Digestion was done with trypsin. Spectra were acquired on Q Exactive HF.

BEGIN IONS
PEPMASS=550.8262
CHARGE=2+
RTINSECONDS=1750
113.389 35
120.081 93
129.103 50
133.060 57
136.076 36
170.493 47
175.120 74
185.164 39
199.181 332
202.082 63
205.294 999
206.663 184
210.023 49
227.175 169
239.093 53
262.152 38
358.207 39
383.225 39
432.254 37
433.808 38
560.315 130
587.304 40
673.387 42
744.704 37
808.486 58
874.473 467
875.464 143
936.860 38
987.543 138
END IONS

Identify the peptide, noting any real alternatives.
- ILSNIQGLSR (confident)

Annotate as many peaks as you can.
y_1 +R: 175.120
y_2 +S: 262.152
y_4 +GL: 432.254
y_5 +Q: 560.315
y_6 +I: 673.387
y_8 +SN: 874.473
y_9 +L: 987.543
b_2 +IL: 227.175
y_3-NH3: 358.207
a_2: 199.181
internal-SN: 202.082

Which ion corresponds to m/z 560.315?
The ion y_5 gives the peak at m/z 560.315; it corresponds to the last 5 residues (QGLSR), charge 1+.

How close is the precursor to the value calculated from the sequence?
Error in ppm: +2.6 (calculated m/z 550.8248).

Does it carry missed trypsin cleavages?
No.